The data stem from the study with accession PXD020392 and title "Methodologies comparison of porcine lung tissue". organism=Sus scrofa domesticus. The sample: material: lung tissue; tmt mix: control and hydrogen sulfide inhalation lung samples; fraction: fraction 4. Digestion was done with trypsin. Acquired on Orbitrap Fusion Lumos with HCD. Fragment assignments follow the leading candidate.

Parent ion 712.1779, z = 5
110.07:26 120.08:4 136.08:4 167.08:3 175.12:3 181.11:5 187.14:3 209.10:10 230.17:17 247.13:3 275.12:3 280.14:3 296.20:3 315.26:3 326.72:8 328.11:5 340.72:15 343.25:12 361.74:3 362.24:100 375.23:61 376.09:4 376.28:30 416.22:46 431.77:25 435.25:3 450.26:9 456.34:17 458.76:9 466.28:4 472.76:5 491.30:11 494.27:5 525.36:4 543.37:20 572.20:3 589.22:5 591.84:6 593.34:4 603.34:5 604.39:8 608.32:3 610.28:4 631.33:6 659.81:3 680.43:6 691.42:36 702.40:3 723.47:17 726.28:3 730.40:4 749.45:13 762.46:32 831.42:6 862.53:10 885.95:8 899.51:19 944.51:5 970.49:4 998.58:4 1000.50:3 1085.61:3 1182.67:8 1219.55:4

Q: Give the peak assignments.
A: 416.22 b5++, 691.42 y4, 762.46 y5, 376.28 y1, 110.07 Imm-H, 543.37 b3, 899.51 y6, 456.34 b2, 230.17 tag ion, 340.72 b4++, 343.25 b1, 491.30 y2, 209.10 int(AH), 450.26 y6++, 885.95 y14++, 1182.67 y9, 604.39 y3, 831.42 b5, 591.84 y9++, 680.43 b4, 944.51 b6, 328.11 int(PDD), 589.22 int(PDDFN), 472.76 b6++, 181.11 int(AH-CO), 120.08 Imm-F, 525.36 b3-H2O, 376.09 int(SHC[Trioxidation]), 998.58 y7, 275.12 int(HH), 280.14 int(AAH), 315.26 a1, 247.13 int(HH-CO), 1085.61 y8

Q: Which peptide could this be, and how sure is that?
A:
1. [TMT6plex]-LLSHC[Trioxidation]LLVTLAAHHPDDFNPSVHASLDK[TMT6plex] (prob. 90%)

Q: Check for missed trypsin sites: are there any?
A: No missed cleavages.